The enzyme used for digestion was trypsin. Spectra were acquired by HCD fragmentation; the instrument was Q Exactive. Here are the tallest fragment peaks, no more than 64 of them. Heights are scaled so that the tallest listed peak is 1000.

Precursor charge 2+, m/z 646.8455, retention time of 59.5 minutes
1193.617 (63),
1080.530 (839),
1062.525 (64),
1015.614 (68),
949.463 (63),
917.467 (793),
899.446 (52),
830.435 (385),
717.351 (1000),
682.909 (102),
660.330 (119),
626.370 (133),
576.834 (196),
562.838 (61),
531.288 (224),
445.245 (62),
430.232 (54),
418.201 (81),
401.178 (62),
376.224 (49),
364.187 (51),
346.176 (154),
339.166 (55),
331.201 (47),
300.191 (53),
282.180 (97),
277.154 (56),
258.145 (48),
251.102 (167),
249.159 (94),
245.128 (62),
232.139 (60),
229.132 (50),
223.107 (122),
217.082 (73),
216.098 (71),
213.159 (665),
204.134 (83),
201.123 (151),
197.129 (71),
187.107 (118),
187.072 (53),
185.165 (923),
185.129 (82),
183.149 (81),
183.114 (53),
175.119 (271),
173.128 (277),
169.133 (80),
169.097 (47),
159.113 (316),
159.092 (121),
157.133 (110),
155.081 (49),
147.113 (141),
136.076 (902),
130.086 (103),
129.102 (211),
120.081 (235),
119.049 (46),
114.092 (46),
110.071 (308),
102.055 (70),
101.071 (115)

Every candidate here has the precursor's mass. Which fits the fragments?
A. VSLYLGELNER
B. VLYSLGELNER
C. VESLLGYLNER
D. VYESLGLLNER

B, that is, VLYSLGELNER.

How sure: 0.99
Marked peaks: 102.06 -> immonium E | 136.08 -> immonium Y | 173.13 -> int SL-CO | 175.12 -> y1+ | 183.11 -> int SL-H2O | 185.17 -> a2+ | 187.07 -> int GE | 201.12 -> int SL | 213.16 -> b2+ | 223.11 -> int YS-CO | 249.16 -> int LY-CO | 251.10 -> int YS | 258.15 -> int SLG | 277.15 -> int LY | 346.18 -> int LYS-H2O | 364.19 -> int LYS | 376.22 -> b3+ | 401.18 -> y3-NH3+ | 418.20 -> y3+ | 445.25 -> b4-H2O+ | 531.29 -> y4+ | 660.33 -> y5+ | 717.35 -> y6+ | 830.44 -> y7+ | 917.47 -> y8+ | 1062.53 -> y9-H2O+ | 1080.53 -> y9+ | 1193.62 -> y10+